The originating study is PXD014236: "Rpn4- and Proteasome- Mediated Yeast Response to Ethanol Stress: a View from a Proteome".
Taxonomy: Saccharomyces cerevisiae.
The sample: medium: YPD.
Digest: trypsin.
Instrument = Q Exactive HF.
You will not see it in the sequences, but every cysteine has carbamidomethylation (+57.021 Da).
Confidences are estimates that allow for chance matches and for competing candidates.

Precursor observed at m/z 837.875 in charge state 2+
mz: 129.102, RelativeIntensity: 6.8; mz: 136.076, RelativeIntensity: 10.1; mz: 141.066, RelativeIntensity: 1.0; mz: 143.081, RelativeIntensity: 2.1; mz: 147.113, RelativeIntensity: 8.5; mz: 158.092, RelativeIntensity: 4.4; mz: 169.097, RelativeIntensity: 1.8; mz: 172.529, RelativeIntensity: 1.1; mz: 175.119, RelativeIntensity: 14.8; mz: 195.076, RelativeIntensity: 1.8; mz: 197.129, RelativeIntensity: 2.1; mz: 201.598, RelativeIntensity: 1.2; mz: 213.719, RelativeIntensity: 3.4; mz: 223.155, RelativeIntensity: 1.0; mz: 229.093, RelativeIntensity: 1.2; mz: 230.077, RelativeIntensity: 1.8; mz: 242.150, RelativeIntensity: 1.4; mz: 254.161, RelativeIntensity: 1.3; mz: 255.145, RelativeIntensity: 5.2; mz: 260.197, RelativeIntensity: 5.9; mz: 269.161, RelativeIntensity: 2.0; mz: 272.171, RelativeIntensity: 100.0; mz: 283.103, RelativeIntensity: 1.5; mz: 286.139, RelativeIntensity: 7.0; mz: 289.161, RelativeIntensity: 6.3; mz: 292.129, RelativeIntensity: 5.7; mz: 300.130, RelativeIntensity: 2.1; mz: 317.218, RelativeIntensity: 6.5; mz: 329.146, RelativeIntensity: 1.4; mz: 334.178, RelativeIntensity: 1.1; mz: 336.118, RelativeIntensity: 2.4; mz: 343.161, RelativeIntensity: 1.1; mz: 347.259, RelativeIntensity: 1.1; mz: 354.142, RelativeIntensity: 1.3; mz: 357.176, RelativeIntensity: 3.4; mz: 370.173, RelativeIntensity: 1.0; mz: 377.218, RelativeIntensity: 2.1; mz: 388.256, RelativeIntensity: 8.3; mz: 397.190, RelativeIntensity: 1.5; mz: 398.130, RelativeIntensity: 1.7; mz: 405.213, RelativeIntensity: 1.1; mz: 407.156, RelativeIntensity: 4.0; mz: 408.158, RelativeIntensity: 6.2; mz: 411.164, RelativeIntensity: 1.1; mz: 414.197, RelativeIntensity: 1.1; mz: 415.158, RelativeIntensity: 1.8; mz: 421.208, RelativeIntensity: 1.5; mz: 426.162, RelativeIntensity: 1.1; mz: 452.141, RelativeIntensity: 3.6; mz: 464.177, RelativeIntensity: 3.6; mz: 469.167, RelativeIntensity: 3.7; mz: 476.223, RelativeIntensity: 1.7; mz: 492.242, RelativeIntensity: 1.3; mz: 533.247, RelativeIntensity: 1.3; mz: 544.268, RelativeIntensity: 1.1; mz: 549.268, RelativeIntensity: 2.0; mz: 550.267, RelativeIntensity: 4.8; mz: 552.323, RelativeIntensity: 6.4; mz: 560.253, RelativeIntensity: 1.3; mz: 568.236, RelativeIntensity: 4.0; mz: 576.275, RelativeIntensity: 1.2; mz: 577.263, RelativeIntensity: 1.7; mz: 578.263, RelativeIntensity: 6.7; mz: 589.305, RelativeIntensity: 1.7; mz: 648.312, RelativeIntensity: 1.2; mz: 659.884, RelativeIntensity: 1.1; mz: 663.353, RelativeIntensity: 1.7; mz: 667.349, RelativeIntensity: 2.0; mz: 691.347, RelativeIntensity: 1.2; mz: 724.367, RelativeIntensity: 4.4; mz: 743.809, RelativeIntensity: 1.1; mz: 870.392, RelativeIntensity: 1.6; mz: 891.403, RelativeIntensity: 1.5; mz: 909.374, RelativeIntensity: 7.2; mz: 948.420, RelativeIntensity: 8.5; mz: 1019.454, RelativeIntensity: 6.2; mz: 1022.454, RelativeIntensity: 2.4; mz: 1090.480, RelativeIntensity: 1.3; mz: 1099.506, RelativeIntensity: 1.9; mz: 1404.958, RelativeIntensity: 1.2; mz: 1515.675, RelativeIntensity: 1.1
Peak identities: 175.119: y1 +R, 272.171: y2 +P, 648.312: y5 +FND, 891.403: y8 +GGE, 948.420: y9 +G, 1019.454: y10 +A, 1090.480: y11 +A, 143.081: b2 +AA, 242.150: b3 +V, 357.176: b4 +D, 158.092: y1-NH3, 254.161: y2-H2O, 255.145: y2-NH3, 370.173: y3-NH3, 568.236: b6-NH3, 229.093: internal NN, 230.077: internal DN, 286.139: internal AVD, 300.130: internal NNA, 329.146: internal VDN, 415.158: internal DNNA
Peptide: AAVDNNAAGGGEFNDPR, firm, 99%
Mods: none | Intensity explained: 50% | Cleavages seen: 10 of 16 | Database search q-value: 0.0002 | Protein: Coupling of ubiquitin conjugation to ER degradation protein 1 (CUE1, P38428) | Protein's organism: Saccharomyces cerevisiae | Precursor neutral mass: 1673.735 Da | Termini: one end was not made by the enzyme | Order taken from the database: G10-E12, F13-D15